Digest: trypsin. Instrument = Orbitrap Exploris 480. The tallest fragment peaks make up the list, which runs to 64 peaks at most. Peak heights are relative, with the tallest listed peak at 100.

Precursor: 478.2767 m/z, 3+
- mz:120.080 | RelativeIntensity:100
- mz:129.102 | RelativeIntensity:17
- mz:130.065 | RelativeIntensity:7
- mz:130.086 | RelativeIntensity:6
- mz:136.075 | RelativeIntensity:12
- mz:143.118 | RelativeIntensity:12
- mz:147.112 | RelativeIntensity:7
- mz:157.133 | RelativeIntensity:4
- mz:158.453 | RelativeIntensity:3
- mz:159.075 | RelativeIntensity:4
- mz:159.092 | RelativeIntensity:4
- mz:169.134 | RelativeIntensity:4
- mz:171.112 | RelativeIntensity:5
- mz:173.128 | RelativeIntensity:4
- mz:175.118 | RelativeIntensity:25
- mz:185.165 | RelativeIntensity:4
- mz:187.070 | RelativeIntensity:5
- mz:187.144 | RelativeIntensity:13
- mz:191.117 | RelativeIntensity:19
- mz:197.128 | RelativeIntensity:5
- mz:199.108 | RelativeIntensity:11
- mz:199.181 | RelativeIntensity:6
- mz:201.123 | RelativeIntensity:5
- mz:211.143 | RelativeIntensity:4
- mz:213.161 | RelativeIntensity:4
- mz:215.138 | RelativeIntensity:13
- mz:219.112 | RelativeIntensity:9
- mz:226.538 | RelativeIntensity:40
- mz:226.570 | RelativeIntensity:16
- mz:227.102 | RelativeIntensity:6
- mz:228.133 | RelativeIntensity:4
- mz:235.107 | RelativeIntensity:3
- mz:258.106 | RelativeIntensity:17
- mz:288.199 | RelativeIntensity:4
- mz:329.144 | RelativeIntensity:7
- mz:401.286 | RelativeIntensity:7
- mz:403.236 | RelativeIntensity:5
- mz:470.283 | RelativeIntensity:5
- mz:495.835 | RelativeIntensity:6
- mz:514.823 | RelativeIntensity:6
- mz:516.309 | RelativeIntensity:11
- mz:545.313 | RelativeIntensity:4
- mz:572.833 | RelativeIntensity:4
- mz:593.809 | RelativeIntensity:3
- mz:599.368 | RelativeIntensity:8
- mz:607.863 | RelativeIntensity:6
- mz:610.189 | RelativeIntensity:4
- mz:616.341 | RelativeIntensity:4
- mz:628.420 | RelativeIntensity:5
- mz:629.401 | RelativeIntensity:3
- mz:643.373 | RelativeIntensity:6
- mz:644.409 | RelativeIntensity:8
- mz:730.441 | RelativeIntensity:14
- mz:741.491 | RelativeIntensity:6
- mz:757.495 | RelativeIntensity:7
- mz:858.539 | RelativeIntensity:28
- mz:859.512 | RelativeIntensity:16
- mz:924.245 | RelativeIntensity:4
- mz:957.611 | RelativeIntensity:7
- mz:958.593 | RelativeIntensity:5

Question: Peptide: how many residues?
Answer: 13 residues.

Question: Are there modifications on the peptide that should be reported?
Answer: No.

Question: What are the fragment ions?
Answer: 175.118: y1 +R, 288.199: y2 +L, 401.286: y3 +I, 516.309: y4 +D, 644.409: y5 +K, 757.495: y6 +L, 858.539: y7 +T, 957.611: y8 +V, 514.823: y9^2+ +A, 607.863: y11^2+ +AD, 643.373: y12^2+ +A, 219.112: b2 +FA, 191.117: a2, 143.118: internal AV-28, 159.075: internal AD-28, 171.112: internal AV, 173.128: internal VT-28, 187.070: internal AD, 187.144: internal TL-28, 197.128: internal TL-18, 201.123: internal VT, 215.138: internal TL, 258.106: internal AAD, 329.144: internal AADA, 120.080: Imm-F

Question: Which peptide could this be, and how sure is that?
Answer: {"FAADAVTLKDILR": "99%"}

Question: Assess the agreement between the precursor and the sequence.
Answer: -0.2 ppm, based on a calculated m/z of 478.2768.